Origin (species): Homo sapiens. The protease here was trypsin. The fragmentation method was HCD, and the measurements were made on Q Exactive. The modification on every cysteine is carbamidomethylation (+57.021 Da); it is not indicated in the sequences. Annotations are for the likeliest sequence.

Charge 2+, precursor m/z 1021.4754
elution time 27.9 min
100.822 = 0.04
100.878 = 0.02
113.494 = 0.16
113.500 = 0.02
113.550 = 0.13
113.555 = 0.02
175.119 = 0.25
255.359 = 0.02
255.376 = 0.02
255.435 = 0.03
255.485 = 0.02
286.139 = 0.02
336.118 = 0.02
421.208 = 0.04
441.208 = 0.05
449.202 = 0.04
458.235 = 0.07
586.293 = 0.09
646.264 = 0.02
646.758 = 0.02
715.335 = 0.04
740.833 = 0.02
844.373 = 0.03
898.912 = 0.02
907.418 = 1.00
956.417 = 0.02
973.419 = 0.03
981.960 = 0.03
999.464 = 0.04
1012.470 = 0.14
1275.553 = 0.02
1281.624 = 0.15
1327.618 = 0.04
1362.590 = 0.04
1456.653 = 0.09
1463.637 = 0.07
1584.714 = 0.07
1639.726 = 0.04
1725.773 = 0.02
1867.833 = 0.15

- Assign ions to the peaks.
  175.119 [y1]; 286.139 [b3]; 336.118 [DGY internal]; 421.208 [a4]; 441.208 [y4-17]; 449.202 [b4]; 458.235 [y4]; 586.293 [y5]; 715.335 [y6]; 740.833 [y12^2]; 844.373 [y7]; 898.912 [y15-17^2]; 907.418 [y15^2]; 956.417 [y16-17^2]; 973.419 [y8]; 1012.470 [precursor-18^2]; 1275.553 [y10-17]; 1327.618 [b11]; 1362.590 [y11-17]; 1456.653 [b12]; 1463.637 [y12-17]; 1584.714 [b13]; 1867.833 [b16]

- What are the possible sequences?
  IDGYITSYREEEQPADR (0.99)

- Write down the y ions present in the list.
  y1, y4, y5, y6, y7, y8, y12 and y15.